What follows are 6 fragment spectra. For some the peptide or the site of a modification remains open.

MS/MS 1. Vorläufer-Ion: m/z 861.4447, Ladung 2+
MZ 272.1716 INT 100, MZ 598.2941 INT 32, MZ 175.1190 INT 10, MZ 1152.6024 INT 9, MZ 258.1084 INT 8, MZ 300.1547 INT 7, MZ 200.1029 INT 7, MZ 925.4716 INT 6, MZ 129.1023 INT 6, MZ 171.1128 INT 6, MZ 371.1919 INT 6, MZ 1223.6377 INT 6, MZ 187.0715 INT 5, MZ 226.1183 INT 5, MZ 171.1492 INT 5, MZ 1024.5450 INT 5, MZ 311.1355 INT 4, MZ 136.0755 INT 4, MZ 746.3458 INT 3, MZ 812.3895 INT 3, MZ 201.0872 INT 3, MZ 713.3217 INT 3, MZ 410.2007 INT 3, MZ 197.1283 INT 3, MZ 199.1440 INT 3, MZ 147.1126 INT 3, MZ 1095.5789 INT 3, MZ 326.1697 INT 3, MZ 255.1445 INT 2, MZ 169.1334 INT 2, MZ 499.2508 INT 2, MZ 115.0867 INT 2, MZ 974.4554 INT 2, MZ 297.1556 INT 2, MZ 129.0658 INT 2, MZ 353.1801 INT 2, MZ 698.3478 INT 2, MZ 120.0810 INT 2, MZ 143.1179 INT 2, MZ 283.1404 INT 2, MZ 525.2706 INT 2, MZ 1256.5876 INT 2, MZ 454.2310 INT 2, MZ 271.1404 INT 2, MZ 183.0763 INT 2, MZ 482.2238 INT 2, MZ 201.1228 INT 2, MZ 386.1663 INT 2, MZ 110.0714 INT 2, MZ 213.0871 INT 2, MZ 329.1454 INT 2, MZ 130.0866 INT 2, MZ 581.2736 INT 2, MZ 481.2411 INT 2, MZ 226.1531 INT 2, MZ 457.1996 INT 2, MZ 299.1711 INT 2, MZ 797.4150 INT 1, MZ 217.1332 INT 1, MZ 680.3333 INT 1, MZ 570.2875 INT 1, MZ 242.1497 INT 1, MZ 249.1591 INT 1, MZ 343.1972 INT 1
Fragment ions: [(129.0658, "AG internal"), (143.1179, "a2"), (171.1128, "b2"), (175.1190, "y1"), (183.0763, "EA-H2O internal"), (187.0715, "GE internal"), (200.1029, "AQ internal"), (201.0872, "EA internal"), (213.0871, "DP internal"), (255.1445, "y2-NH3"), (258.1084, "GEA internal"), (271.1404, "AQA internal"), (272.1716, "y2"), (299.1711, "AGAV internal"), (300.1547, "b3"), (311.1355, "EAQ-H2O internal"), (329.1454, "EAQ internal"), (343.1972, "a4"), (353.1801, "b4-H2O"), (371.1919, "b4"), (386.1663, "GEAQ internal"), (454.2310, "y8-H2O++"), (481.2411, "b5-H2O"), (482.2238, "b5-NH3"), (499.2508, "b5"), (570.2875, "b6"), (581.2736, "y5-NH3"), (598.2941, "y5"), (680.3333, "b8-H2O"), (698.3478, "b8"), (713.3217, "y6"), (797.4150, "b9"), (812.3895, "y7"), (925.4716, "y8"), (1024.5450, "y9"), (1095.5789, "y10"), (1152.6024, "y11"), (1223.6377, "y12")]
Candidates, best first:
  LGEAQAGAVIVDPNDPR - 99%
Error: +0.3 ppm
Neutral mass: 1720.875 Da
Peptide ends: one end was not made by the enzyme

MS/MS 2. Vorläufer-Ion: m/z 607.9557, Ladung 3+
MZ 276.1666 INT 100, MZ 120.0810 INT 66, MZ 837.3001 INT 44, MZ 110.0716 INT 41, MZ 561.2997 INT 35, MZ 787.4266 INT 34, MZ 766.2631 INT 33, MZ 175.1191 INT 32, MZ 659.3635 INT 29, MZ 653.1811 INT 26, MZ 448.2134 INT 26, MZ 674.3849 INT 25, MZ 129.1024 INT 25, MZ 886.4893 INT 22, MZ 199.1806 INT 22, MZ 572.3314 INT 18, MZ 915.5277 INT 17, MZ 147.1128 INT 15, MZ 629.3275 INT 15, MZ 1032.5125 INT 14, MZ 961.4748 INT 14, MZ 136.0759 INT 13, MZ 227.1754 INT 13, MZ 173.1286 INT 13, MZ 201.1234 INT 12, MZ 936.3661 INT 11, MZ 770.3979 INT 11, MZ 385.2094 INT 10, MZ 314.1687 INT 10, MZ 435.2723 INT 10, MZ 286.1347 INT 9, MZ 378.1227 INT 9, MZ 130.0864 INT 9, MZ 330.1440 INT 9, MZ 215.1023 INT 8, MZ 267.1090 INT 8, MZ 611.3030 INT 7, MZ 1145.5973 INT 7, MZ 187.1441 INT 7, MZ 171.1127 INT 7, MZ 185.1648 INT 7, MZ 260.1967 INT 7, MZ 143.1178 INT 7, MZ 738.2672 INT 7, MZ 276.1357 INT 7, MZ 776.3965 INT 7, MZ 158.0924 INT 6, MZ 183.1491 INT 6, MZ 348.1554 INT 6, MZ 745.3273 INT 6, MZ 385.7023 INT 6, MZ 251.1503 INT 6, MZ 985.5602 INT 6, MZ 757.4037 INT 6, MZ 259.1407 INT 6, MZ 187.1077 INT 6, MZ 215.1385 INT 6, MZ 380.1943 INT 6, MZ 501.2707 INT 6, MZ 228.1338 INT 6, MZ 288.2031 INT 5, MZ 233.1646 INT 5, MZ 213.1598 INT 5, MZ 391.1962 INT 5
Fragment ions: [(110.0716, "Imm-H"), (120.0810, "Imm-F"), (143.1178, "AV-CO internal"), (158.0924, "y1-NH3"), (171.1127, "AV internal"), (175.1191, "y1"), (228.1338, "VQ internal"), (288.2031, "y2"), (378.1227, "b3"), (385.2094, "y6-H2O++"), (385.7023, "y6-NH3++"), (435.2723, "y3"), (572.3314, "y4"), (653.1811, "b5"), (659.3635, "y5"), (738.2672, "a6"), (766.2631, "b6"), (770.3979, "y6-NH3"), (787.4266, "y6"), (837.3001, "b7"), (886.4893, "y7"), (936.3661, "b8"), (985.5602, "y8")]
Candidates, best first:
  C[Pyro-carbamidomethyl]PHC[Carbamidomethyl]DLAVVQSHFLR - 70%
Neutral mass: 1820.845 Da

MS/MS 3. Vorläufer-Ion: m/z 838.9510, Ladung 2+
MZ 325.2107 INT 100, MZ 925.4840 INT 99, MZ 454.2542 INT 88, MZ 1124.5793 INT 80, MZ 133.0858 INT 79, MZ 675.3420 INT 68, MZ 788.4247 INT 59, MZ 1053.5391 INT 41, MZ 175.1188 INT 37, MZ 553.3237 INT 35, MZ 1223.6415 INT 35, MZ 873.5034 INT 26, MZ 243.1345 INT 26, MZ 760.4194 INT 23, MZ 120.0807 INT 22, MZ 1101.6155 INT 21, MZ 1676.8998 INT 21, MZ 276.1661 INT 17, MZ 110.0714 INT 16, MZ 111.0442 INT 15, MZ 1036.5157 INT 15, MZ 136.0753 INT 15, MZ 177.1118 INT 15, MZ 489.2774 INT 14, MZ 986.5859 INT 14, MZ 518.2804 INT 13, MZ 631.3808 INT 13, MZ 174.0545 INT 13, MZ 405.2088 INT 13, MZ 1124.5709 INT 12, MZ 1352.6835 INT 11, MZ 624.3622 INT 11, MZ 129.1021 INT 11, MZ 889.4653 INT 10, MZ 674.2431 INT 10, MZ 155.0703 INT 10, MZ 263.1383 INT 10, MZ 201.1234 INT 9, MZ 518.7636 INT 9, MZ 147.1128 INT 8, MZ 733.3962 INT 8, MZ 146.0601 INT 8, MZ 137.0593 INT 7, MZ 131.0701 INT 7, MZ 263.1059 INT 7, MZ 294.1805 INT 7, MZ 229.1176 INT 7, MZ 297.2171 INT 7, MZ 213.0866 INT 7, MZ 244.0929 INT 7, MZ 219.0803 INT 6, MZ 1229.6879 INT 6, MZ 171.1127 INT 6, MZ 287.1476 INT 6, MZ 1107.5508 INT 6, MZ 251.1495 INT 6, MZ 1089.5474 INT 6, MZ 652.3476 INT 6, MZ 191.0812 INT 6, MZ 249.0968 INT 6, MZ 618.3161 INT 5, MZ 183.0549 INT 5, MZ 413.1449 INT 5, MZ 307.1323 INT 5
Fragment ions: -
Candidates, best first: not identified
Neutral mass: 1675.887 Da

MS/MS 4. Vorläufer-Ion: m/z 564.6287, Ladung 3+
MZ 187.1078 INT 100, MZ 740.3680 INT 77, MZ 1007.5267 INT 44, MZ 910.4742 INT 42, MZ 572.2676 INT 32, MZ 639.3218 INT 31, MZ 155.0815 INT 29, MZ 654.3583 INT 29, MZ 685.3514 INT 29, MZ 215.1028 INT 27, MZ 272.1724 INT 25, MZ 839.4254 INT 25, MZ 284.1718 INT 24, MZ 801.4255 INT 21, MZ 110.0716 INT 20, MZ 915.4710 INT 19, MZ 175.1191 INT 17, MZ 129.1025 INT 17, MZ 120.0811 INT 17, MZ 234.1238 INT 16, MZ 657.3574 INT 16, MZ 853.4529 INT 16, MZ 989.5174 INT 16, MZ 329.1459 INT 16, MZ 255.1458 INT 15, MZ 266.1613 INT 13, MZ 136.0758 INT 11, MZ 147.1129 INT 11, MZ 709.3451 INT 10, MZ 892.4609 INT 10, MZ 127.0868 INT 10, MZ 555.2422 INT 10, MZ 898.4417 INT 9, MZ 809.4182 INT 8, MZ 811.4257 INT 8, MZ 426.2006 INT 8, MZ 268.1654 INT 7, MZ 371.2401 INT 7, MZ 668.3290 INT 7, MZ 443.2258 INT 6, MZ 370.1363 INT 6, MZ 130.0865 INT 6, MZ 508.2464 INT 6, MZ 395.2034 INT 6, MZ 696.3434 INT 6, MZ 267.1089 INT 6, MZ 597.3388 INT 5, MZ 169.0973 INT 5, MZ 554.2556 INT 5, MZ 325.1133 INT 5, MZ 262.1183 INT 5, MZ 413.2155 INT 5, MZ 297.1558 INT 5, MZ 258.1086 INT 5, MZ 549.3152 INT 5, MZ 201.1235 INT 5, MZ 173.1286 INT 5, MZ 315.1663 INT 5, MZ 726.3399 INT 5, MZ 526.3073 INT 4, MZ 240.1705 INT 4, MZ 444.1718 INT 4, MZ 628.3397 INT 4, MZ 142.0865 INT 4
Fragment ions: [(127.0868, "PG-CO internal"), (155.0815, "PG internal"), (169.0973, "b2-NH3"), (175.1191, "y1"), (255.1458, "y2-NH3"), (258.1086, "EQ internal"), (268.1654, "IPG internal"), (272.1724, "y2"), (297.1558, "b3-H2O"), (315.1663, "b3"), (370.1363, "TD[Dehydrated]GN internal"), (371.2401, "y3"), (426.2006, "b4-NH3"), (443.2258, "b4"), (444.1718, "GEQE internal"), (554.2556, "b5-H2O"), (555.2422, "b5-NH3"), (572.2676, "b5"), (639.3218, "y6"), (657.3574, "a6"), (668.3290, "b6-NH3"), (685.3514, "b6"), (740.3680, "y7"), (811.4257, "a8"), (839.4254, "b8"), (853.4529, "y8"), (892.4609, "y9-H2O"), (910.4742, "y9"), (989.5174, "y10-H2O"), (1007.5267, "y10")]
Candidates, best first:
  KGEQEIPGLTD[Dehydrated]GNVPR - 85%
Error: +0.3 ppm
Neutral mass: 1690.864 Da

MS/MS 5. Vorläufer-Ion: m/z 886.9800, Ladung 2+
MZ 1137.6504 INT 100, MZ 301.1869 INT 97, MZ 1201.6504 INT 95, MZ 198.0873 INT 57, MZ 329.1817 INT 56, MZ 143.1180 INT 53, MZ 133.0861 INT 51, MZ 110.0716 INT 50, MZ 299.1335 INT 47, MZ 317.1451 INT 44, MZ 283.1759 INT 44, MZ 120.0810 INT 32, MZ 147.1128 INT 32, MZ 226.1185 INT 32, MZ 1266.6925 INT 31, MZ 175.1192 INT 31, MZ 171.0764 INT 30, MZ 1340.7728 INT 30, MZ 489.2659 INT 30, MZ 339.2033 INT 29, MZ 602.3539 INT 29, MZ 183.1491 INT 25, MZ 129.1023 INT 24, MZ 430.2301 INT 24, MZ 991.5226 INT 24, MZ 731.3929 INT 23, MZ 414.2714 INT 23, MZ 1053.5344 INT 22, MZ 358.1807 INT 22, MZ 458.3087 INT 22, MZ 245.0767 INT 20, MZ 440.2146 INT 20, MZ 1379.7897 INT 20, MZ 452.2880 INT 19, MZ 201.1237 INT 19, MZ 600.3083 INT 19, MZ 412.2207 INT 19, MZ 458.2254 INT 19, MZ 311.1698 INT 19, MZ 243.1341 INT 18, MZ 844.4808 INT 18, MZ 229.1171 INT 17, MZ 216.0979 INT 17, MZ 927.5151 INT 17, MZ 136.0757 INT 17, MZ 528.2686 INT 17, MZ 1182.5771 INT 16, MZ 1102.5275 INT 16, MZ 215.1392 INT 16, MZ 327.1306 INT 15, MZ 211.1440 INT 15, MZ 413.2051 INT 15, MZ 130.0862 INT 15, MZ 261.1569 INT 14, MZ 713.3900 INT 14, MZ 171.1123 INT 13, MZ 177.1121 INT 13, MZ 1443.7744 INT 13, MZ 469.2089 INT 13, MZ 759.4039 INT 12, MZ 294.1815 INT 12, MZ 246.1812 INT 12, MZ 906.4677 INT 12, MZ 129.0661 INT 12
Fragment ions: [(129.1023, "y1-H2O"), (130.0862, "y1-NH3"), (147.1128, "y1"), (198.0873, "b3-H2O"), (216.0979, "b3"), (246.1812, "y2"), (301.1869, "a4"), (311.1698, "b4-H2O"), (329.1817, "b4"), (358.1807, "PIM[Oxidation] internal"), (489.2659, "y4"), (600.3083, "PIM[Oxidation]LE internal"), (602.3539, "y5"), (713.3900, "PIM[Oxidation]LEI internal"), (731.3929, "y6"), (844.4808, "y7"), (927.5151, "y8-CH4SO"), (1137.6504, "y10-CH4SO"), (1201.6504, "y10"), (1266.6925, "y11-CH4SO"), (1443.7744, "y12")]
Candidates, best first:
  GTGIIEPIM[Oxidation]LEIDQVK with an M+1 precursor - 90%
  GTGIEIPIM[Oxidation]LEIDQVK with an M+1 precursor - 5%
From protein: Uncharacterized protein LOC118279749 (LOC118279749, A0A9R0E449)
Neutral mass: 1771.945 Da (M+1 peak)

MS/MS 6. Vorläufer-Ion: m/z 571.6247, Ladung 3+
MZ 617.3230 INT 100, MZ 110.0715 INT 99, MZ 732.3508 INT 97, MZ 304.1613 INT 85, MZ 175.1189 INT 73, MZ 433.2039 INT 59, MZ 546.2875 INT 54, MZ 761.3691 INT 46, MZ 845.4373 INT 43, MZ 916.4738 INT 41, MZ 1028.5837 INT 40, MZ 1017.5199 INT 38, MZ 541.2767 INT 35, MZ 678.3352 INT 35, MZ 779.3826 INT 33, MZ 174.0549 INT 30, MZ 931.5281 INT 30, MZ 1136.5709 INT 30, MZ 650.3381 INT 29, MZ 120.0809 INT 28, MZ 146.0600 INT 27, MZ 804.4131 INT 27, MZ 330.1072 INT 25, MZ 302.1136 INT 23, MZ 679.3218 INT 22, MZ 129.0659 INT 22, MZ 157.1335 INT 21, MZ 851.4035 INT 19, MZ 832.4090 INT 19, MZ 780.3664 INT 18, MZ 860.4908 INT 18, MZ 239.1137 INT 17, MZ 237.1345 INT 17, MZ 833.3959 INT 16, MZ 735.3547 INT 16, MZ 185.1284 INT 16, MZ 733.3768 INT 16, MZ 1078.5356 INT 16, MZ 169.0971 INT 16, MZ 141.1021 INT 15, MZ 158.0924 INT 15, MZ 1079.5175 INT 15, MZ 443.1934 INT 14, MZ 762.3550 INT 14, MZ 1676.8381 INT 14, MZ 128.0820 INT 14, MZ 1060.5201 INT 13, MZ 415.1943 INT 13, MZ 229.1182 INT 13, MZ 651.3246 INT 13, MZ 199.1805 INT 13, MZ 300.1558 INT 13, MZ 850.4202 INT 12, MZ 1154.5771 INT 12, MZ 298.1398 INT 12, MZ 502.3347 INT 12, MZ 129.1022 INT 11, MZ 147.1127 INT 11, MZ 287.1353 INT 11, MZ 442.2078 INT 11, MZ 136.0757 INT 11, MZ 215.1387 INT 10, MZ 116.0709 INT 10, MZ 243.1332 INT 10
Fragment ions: [(110.0715, "Imm-H"), (157.1335, "AL-CO internal"), (158.0924, "y1-NH3"), (175.1189, "y1"), (185.1284, "AL internal"), (215.1387, "LE-CO internal"), (229.1182, "LD internal"), (237.1345, "VH internal"), (239.1137, "HT internal"), (243.1332, "LE internal"), (287.1353, "y2-NH3"), (300.1558, "ALD internal"), (304.1613, "y2"), (330.1072, "b2-NH3"), (415.1943, "y3-H2O"), (433.2039, "y3"), (442.2078, "b3-H2O"), (443.1934, "b3-NH3"), (541.2767, "b4-H2O"), (546.2875, "y4"), (617.3230, "y5"), (678.3352, "b5-H2O"), (679.3218, "b5-NH3"), (732.3508, "y6"), (761.3691, "b13-NH3++"), (779.3826, "b6-H2O"), (780.3664, "b6-NH3"), (845.4373, "y7"), (850.4202, "b7-H2O"), (851.4035, "b7-NH3"), (916.4738, "y8"), (1017.5199, "y9"), (1078.5356, "b9-H2O"), (1079.5175, "b9-NH3"), (1136.5709, "y10-H2O"), (1154.5771, "y10")]
Candidates, best first:
  QW[Dioxidation]LVHTALDALEER - 90%
Error: -0.4 ppm
Neutral mass: 1711.852 Da

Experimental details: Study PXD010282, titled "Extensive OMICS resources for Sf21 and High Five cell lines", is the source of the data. Species in the dataset: Spodoptera frugiperda and Trichoplusia ni. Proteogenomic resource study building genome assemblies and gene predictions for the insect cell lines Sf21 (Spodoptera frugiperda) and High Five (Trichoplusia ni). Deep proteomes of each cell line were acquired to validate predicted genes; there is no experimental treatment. Enzyme: trypsin. Charge deconvolution was applied to those fragments whose charge was readable.